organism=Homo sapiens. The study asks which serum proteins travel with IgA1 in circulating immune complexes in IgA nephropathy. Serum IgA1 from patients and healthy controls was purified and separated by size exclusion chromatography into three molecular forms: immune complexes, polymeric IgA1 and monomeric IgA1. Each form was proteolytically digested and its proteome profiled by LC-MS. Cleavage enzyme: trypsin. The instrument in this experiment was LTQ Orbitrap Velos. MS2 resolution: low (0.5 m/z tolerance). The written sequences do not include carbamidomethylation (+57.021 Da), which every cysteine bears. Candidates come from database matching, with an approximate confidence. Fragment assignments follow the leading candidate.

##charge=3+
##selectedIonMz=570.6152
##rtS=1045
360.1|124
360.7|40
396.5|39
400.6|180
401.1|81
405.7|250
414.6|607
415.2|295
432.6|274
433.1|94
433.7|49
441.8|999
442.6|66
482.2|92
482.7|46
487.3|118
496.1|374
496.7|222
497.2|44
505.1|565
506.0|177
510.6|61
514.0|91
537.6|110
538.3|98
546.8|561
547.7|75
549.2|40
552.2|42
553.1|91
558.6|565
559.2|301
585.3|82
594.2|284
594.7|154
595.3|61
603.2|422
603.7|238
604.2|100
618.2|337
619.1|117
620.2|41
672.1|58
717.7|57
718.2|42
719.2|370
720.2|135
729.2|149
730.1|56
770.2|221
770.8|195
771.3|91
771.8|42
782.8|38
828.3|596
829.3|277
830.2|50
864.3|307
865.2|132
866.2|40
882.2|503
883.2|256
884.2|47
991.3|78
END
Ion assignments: 360.1 -> y3 +GKR, 719.2 -> y6 +DED, 882.2 -> y7 +Y, 441.8 -> y7++, 729.2 -> b7, 828.3 -> b8 +V, 414.6 -> b8++, 991.3 -> b9 +Y, 496.1 -> b9++, 618.2 -> b11++ +DE, 405.7 -> b8-H2O++, 487.3 -> b9-H2O++, 720.2 -> y6 13C, 730.1 -> b7 13C, 829.3 -> b8 13C, 883.2 -> y7 13C
Top candidate: NVEVTVSVYDEDGKR
Estimated confidence: probable, 90%
Alternative assignments: none found
Mods: none | Elemental formula: C72H116N20O28 | Cleavages seen: 5 of 14 | Observed mass: 1708.824 Da | Order not shown by the fragments: N1-S7, D10-E11, G13-R15